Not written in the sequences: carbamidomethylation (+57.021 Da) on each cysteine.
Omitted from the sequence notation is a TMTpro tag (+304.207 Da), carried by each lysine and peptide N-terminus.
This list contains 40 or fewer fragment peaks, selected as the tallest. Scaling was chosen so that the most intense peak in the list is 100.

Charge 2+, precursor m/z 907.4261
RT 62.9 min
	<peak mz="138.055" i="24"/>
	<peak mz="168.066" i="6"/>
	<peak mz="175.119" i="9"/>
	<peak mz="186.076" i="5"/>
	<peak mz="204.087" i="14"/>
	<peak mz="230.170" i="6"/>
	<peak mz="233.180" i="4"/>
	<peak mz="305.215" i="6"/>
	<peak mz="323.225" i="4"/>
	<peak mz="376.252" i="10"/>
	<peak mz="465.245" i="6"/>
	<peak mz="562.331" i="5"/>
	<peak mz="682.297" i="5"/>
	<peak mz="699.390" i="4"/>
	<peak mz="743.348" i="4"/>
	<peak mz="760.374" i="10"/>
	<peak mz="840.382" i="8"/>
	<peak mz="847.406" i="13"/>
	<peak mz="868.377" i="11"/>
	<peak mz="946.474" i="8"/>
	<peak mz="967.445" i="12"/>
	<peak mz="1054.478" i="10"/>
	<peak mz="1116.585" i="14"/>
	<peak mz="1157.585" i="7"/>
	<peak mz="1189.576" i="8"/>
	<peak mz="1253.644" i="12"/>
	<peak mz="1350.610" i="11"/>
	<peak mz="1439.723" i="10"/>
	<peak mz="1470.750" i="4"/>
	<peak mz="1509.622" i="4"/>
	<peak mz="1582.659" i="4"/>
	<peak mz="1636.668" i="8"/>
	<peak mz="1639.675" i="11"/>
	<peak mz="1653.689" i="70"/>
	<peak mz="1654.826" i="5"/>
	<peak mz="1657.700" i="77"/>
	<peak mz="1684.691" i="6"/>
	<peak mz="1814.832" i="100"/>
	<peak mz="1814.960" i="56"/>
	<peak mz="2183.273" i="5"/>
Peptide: CCGWVSPSNWTR (secure, 99%)
Mods: only the fixed ones; Formula: C72[13C]7H117N21[15N]2O22S2; Theoretical neutral mass: 1812.8360 Da; Intensity explained: 18%; From protein: CD82 antigen (Cd82, O70352); Organism: Rattus norvegicus; Neutral mass: 1812.838 Da; Order taken from the database: P7-T11
Peak identities: y(7) at 847.41; b(5) at 967.45; b(4) at 868.38; y(6) at 760.37; b(6) at 1054.48; y(1) at 175.12; y(8) at 946.47; y(10) at 1189.58; a(4) at 840.38; b(1) at 465.25; tag ion at 305.22; b(3) at 682.30; y(6)-NH3 at 743.35

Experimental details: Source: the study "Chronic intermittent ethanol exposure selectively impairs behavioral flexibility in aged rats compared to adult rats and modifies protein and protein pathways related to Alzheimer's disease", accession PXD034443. Sample organism: Rattus norvegicus. The enzyme used for digestion was trypsin. These spectra were measured on Q Exactive HF.